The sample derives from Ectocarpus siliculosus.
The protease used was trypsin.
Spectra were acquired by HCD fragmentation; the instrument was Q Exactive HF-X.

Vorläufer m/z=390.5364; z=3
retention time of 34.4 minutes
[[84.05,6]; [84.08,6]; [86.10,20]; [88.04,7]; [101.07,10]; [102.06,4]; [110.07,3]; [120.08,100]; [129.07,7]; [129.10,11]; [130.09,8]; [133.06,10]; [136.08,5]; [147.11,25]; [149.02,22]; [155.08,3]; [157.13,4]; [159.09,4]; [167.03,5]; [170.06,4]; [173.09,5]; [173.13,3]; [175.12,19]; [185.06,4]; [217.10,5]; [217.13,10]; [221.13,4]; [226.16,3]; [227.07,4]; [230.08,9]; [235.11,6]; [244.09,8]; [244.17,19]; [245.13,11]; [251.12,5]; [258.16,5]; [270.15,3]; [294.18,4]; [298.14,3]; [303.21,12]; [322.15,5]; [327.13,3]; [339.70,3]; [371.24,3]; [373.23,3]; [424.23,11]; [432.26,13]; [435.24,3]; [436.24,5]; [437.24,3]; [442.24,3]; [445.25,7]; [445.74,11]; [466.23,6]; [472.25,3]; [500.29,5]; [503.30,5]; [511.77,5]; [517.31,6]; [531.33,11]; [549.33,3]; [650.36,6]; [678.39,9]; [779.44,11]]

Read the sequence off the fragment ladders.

The precursor has m/z 390.5364 and charge 3+, which gives a neutral mass of 1168.587 Da.

Series: y; read from: C-terminus; start: water plus a proton (19.018):
y1 175.12: +156.10 = R
y2 303.21: +128.09 = K
y3 432.26: +129.05 = E
y4 531.33: +99.07 = V
y5 678.39: +147.06 = F
y6 779.44: +101.05 = T
Interval from the last y ion to the full peptide (MH+): 390.15 = an unresolved gap

The steps fix [390.15]TFVEKR, where a mass stands for residues that they leave open.

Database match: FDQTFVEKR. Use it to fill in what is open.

The gap of 390.15 is FDQ, calculated 390.154.
The peptide's calculated mass is 1168.588 Da.

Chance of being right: 99%
Peak identities:
y1	175.12
y2	303.21
y3	432.26
y4	531.33
y5	678.39
y5++	339.70
y6	779.44
y8++	511.77
y7-H2O++	445.25
y7-NH3++	445.74
a2	235.11
Imm-E-H2O	84.05
Imm-K-NH3	84.08
Imm-D	88.04
Imm-Q	101.07
Imm-E	102.06
Imm-F	120.08